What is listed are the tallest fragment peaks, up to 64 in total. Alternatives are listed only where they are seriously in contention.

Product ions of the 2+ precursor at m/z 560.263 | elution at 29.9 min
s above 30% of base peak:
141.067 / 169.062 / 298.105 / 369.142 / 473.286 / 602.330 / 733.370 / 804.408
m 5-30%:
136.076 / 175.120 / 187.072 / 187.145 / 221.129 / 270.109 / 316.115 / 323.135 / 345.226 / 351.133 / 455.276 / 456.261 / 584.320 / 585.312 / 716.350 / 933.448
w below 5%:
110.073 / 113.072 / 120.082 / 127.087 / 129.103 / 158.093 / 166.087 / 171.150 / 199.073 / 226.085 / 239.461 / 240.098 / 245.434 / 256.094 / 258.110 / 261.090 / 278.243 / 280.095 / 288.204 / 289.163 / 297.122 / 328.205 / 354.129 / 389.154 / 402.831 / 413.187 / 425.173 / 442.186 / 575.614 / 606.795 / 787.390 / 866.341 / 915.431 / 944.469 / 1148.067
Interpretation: [Acetyl]-SGEAMEQGLR
How sure: 0.99
Other contenders: none found
Modified residues: acetylation on the N-terminus; Theoretical neutral mass: 1118.5026 Da; Matched intensity: 80%
Explained peaks: {"y1+": 175.120, "y2+": 288.204, "y3+": 345.226, "y4+": 473.286, "y5+": 602.330, "y6+": 733.370, "y7+": 804.408, "y8+": 933.448, "b2+": 187.072, "b3+": 316.115, "y1-NH3+": 158.093, "y4-H2O+": 455.276, "y4-NH3+": 456.261, "y5-H2O+": 584.320, "y6-NH3+": 716.350, "b2-H2O+": 169.062, "b3-H2O+": 298.105, "b4-H2O+": 369.142, "EQ-H2O internal": 240.098, "EQ internal": 258.110, "ME internal": 261.090, "MEQ internal": 389.154}

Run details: In terms of species, the sample is from Homo sapiens. Enzyme: trypsin. The fragments were produced by HCD.